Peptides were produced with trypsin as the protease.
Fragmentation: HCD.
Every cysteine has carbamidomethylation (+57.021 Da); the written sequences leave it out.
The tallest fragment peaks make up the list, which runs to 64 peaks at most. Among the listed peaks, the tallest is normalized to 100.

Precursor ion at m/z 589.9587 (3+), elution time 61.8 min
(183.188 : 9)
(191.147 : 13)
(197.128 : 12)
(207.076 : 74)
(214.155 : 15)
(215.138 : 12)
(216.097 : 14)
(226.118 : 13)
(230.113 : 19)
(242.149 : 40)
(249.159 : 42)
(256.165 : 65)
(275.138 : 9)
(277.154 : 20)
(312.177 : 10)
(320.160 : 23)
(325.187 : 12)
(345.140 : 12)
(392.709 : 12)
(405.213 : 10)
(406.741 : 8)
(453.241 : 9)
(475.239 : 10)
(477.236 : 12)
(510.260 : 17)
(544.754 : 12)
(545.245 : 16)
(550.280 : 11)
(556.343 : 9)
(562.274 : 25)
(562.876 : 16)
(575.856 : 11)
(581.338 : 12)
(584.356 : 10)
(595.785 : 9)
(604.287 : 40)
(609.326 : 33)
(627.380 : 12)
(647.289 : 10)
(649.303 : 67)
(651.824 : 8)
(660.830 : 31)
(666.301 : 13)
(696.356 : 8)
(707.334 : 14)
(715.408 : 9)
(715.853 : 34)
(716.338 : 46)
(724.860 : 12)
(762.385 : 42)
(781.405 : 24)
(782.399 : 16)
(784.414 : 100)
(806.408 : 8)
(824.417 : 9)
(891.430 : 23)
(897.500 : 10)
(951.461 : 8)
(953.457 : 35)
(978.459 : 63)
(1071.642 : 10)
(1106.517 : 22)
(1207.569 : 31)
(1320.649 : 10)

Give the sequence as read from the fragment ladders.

For the precursor at m/z 589.9587 in charge state 3+, the neutral mass is 1766.854 Da.

From the C-terminus, the y series, with water plus one proton (19.018) as its origin:
y2 312.177: +293.159 = tentatively H + R, order unknown
y3 475.239: +163.062 = Y
y4 562.274: +87.035 = S
y5 649.303: +87.029 = S
y6 762.385: +113.082 = L/I
y7 891.430: +129.045 = E
y8 978.459: +87.029 = S
y9 1106.517: +128.058 = Q
y10 1207.569: +101.052 = T
y11 1320.649: +113.080 = L/I
Mass difference, last y ion to MH+: 447.21 = an unassigned stretch

We read the b series from the N-terminus, starting from a proton (1.007):
b1 207.076: +206.069 = Y with the terminal +43.01
b2 320.160: +113.084 = L/I

Given the precursor mass, the b ion at 320.160 and the y ion at 1320.649 break bonds that are 128.06 apart: Q

Sequence with mass gaps: [Carbamyl]-YLQLTQSELSSY<293.159>. I and L are not distinguished.

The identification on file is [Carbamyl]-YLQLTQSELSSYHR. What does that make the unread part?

HR accounts for the 293.159 gap (calc. 293.160).
The peptide's calculated mass is 1766.859 Da.

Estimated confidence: very high
Matched peaks: internal LT-18 (197.128), b1 (207.076), internal LQ-28 (214.155), internal LT (215.138), internal QS (216.097), internal TQ (230.113), internal LQ (242.149), y2 (312.177), b2 (320.160), internal QSE (345.140), y3 (475.239), y9-18^2+ (544.754), y4-17 (545.245), y4 (562.274), y10^2+ (604.287), y5 (649.303), y11-18^2+ (651.824), y11^2+ (660.830), y12-18^2+ (715.853), y12-17^2+ (716.338), y12^2+ (724.860), y6 (762.385), y13^2+ (781.405), y7 (891.430), y8 (978.459), y9 (1106.517), y10 (1207.569), y11 (1320.649)